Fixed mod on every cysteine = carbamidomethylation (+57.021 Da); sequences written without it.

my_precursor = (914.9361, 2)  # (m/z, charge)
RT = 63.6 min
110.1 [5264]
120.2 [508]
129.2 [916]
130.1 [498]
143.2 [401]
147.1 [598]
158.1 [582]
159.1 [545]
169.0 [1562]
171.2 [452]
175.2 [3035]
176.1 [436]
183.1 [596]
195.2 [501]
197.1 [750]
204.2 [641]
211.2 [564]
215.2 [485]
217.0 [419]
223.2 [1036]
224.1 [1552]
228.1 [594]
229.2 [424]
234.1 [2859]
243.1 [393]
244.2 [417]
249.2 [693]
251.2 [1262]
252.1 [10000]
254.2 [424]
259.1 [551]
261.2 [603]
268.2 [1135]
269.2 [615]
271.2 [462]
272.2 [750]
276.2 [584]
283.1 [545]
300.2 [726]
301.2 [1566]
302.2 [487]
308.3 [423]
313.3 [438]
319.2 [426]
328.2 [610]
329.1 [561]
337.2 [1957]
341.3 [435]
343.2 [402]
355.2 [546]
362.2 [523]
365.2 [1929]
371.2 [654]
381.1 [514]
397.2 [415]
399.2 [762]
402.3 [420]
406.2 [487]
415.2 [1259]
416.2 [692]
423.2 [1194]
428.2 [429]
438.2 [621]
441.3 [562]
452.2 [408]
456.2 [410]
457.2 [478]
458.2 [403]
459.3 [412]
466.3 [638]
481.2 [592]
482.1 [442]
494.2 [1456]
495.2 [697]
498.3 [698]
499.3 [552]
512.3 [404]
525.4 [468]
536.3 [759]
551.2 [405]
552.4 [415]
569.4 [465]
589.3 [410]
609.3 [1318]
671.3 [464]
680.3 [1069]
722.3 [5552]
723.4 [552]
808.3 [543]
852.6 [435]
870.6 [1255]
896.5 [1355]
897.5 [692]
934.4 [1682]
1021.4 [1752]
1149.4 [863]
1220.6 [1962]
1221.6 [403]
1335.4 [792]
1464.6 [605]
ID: GGHLEDAQSPDWLFTR (99%)
Matched intensity: 52% | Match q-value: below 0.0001 | Neutral mass: 1827.858 Da | Order taken from the database: G1-H3, P10-D11
Identified fragments:
252.1  b3
722.3  y5
110.1  immonium H
175.2  y1
234.1  b3-H2O
1220.6  y10
337.2  a4
365.2  b4
1021.4  y8
934.4  y7
224.1  a3
494.2  b5
609.3  b6
423.2  y3
680.3  b7
1149.4  y9
536.3  y4
466.3  a5
1464.6  y12
276.2  y2
158.1  y1-NH3
723.4  y5 isotope
259.1  y2-NH3
808.3  b8
406.2  y3-NH3
1221.6  y10 isotope

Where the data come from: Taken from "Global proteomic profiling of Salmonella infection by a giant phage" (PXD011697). The sample was sourced from Salmonella phage SPN3US. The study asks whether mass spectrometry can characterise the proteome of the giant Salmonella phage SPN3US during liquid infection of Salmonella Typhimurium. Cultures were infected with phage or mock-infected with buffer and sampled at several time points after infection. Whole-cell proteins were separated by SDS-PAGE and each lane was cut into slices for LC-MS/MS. Sample details: material: cells; medium: M9CA medium with glucose. Enzymatic digestion was performed using trypsin. Source instrument: Orbitrap Fusion Lumos. MS2 resolution: low (0.5 m/z tolerance).